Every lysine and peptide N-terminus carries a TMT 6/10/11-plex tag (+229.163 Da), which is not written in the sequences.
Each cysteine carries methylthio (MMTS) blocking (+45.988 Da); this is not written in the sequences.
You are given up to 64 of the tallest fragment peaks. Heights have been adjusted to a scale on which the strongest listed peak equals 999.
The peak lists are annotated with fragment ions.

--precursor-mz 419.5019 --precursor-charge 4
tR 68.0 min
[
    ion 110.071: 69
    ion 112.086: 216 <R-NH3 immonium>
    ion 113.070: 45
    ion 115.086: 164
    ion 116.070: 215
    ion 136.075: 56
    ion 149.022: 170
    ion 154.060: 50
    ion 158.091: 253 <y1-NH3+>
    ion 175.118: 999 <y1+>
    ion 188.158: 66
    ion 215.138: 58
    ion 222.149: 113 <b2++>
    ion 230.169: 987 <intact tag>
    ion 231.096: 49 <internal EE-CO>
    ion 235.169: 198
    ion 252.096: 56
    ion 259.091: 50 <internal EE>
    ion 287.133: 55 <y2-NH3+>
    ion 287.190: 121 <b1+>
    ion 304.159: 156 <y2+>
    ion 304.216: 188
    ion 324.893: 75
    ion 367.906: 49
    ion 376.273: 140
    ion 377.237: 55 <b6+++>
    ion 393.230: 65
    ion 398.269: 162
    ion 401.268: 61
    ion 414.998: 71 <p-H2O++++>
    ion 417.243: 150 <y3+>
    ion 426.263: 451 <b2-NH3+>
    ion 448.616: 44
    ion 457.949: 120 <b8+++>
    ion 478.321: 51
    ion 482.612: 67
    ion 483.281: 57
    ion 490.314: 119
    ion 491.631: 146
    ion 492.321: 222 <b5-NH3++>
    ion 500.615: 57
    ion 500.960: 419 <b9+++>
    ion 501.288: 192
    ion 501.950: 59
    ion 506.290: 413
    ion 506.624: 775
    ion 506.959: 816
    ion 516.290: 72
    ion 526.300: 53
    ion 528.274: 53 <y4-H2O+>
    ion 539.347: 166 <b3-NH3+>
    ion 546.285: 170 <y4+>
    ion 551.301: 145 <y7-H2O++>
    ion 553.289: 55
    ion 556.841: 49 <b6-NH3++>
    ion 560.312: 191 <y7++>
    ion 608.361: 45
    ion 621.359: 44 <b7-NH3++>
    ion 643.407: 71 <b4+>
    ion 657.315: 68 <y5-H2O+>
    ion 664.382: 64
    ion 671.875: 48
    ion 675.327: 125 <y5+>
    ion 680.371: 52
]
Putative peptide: GRLSKEEIER
Est. probability: 0.99
Also possible: none
PTMs: only the fixed ones; Chemical formula: C66[13C]8H129N19[15N]2O22; Calculated mass: 1673.9830 Da; Mass error: -2.7 ppm; Share of listed intensity explained: 52%; Cleavages seen: 9 of 9; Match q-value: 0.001; Order taken from the database: none

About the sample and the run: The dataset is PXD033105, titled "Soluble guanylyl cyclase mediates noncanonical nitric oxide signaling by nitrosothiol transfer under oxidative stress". The study covers Mus musculus and Rattus norvegicus. Proteins were proteolysed with trypsin. The instrument was Q Exactive HF.